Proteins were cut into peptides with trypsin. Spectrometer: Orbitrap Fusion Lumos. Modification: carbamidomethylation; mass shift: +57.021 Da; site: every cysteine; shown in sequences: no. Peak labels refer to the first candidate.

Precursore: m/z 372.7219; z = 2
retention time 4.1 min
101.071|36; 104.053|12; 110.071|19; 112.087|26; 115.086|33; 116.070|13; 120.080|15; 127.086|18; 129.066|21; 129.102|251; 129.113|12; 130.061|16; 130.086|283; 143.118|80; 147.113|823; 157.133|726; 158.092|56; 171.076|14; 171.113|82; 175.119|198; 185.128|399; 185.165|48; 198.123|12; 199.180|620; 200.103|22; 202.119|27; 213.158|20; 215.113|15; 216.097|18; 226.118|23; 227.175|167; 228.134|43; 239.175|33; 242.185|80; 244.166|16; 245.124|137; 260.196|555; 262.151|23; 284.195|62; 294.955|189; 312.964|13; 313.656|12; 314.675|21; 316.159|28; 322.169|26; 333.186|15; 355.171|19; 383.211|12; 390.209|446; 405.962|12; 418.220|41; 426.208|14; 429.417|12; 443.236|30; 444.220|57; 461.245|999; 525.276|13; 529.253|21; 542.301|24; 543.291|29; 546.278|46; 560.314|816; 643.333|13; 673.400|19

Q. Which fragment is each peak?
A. 175.119 y1 | 262.151 y2 | 333.186 y3 | 390.209 y4 | 461.245 y5 | 560.314 y6 | 673.400 y7 | 185.128 b2 | 284.195 b3 | 158.092 y1-NH3 | 245.124 y2-NH3 | 316.159 y3-NH3 | 443.236 y5-H2O | 444.220 y5-NH3 | 542.301 y6-H2O | 543.291 y6-NH3 | 157.133 a2 | 101.071 AG-CO internal | 129.066 AG internal | 143.118 VA-CO internal | 171.113 VA internal | 185.165 LV-CO internal | 200.103 AGA internal | 213.158 LV internal | 216.097 GAS internal | 228.134 VAG internal | 112.087 imm. R-NH3 | 129.113 imm. R

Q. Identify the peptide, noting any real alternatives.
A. ALVAGASR (confidence 99%)

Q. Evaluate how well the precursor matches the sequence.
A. The calculated m/z is 372.7218, so the error is +0.3 ppm.

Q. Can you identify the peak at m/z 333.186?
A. m/z 333.186 = y3; the last 3 residues (ASR), charge 1+.

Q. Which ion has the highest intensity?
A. m/z 461.245 is y5: the last 5 residues (AGASR), charge 1+.

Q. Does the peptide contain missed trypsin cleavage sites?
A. There are none.